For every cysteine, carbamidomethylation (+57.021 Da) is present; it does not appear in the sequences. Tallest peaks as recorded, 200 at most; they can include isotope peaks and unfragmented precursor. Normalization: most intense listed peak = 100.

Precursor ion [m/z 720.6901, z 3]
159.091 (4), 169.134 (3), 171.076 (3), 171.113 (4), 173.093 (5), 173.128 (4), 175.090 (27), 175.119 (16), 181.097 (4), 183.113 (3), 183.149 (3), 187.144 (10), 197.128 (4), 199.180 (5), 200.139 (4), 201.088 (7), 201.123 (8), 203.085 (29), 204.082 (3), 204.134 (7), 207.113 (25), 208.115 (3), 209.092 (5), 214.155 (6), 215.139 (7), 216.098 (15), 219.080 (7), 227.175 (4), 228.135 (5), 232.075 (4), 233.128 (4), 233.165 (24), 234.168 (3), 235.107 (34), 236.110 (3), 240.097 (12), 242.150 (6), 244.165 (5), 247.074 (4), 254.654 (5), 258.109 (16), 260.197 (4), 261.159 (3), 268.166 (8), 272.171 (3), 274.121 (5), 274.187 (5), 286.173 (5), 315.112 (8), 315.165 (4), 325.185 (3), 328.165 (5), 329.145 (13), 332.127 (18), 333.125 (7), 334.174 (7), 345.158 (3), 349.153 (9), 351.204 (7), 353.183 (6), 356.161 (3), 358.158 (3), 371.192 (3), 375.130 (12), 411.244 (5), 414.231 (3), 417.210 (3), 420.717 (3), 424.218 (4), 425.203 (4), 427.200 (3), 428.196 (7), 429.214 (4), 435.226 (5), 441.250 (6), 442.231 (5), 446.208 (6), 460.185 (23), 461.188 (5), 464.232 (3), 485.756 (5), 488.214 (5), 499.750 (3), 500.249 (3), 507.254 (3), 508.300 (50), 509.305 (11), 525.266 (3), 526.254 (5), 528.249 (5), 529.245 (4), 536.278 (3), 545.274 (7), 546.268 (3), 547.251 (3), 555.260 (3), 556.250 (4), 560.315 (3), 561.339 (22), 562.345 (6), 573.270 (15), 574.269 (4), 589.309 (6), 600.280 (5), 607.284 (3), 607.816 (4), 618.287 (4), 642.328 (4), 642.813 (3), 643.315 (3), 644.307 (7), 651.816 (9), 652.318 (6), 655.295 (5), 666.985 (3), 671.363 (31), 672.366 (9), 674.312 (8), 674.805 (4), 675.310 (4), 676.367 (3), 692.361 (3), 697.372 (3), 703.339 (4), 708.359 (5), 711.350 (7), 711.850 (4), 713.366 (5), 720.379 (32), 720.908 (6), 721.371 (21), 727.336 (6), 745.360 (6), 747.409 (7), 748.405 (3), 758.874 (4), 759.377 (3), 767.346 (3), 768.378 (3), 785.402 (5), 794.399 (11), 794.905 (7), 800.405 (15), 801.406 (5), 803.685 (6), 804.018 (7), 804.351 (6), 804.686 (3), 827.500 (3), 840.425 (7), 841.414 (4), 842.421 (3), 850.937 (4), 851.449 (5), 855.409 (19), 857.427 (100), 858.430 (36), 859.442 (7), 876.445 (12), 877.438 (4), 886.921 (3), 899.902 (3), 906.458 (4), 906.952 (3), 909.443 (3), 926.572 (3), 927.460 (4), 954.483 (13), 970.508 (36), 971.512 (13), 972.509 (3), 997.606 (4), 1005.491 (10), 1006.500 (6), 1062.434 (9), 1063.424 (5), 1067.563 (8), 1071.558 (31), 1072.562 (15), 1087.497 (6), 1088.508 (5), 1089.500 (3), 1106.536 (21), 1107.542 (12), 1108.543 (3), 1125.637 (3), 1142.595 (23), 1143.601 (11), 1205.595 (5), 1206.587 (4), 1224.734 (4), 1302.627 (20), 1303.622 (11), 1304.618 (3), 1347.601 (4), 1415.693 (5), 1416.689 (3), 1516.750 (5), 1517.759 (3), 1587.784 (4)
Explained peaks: 175.119 y1 +R | 274.187 y2 +V | 411.244 y3 +H | 508.300 y4 +P | 254.654 y4++ | 671.363 y5 +Y | 800.405 y6 +E | 857.427 y7 +G | 429.214 y7++ | 970.508 y8 +L | 485.756 y8++ | 1071.558 y9 +T | 536.278 y9++ | 1142.595 y10 +A | 1302.627 y11 +C | 651.816 y11++ | 708.359 y12++ +L | 1516.750 y13 +T | 758.874 y13++ | 1587.784 y14 +A | 794.399 y14++ | 850.937 y15++ +I | 203.085 b2 +MA | 332.127 b3 +E | 460.185 b4 +Q | 573.270 b5 +I | 644.307 b6 +A | 745.360 b7 +T | 642.813 y11-H2O++ | 785.402 y14-H2O++ | 906.458 y16-NH3++ | 555.260 b5-H2O | 727.336 b7-H2O | 840.425 b8-H2O | 841.414 b8-NH3 | 175.090 a2 | 545.274 a5 | 171.113 internal LG | 173.093 internal AT | 187.144 internal TL-CO | 197.128 internal TL-H2O | 201.088 internal AE | 204.082 internal CA-CO | 214.155 internal QI-CO | 215.139 internal TL | 232.075 internal CA | 240.097 internal EQ-H2O | 242.150 internal QI | 258.109 internal EQ | 268.166 internal IAT-H2O | 274.121 internal LC | 286.173 internal IAT | 315.112 internal CAT-H2O | 329.145 internal AEQ | 333.125 internal CAT | 345.158 internal LCA | 353.183 internal EQI-H2O | 371.192 internal EQI | 414.231 internal QIAT | 442.231 internal AEQI | 446.208 internal ATLC | 461.188 b4 M+1 | 509.305 y4 M+1 | 574.269 b5 M+1 | 643.315 y11-H2O++ M+1 | 652.318 y11++ M+1 | 672.366 y5 M+1 | 759.377 y13++ M+1 | 794.905 y14++ M+1 | 801.406 y6 M+1 | 842.421 b8-NH3 M+1 | 858.430 y7 M+1 | 906.952 y16-NH3++ M+1 | 971.512 y8 M+1 | 972.509 y8 M+2 | 1072.562 y9 M+1 | 1143.601 y10 M+1 | 1303.622 y11 M+1 | 1304.618 y11 M+2 | 1517.759 y13 M+1
ID: MAEQIATLCATLGEYPHVR
Estimated confidence: 99%
Error: -0.9 ppm; Intensity explained: 54%; Bond coverage: 17 of 18; Taxon: Psylliodes chrysocephalus; Residues whose order the peaks leave open: M1-A2

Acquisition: Organism of origin: Psylliodes chrysocephalus. The study asks whether the microRNA pathway regulates obligatory summer dormancy (aestivation) in the cabbage stem flea beetle. Female adults fed dsRNA against Dicer-1 and Drosha, or control dsRNA against GFP, were sampled before aestivation (5 days) and during aestivation (15 days), with controls also at 30 days. Whole-body proteomes were compared by label-free quantification. Recorded for this sample: material: whole body, adult females (pool of 4). The proteins were cleaved with trypsin. Mass spectrometer Q Exactive, fragmentation HCD.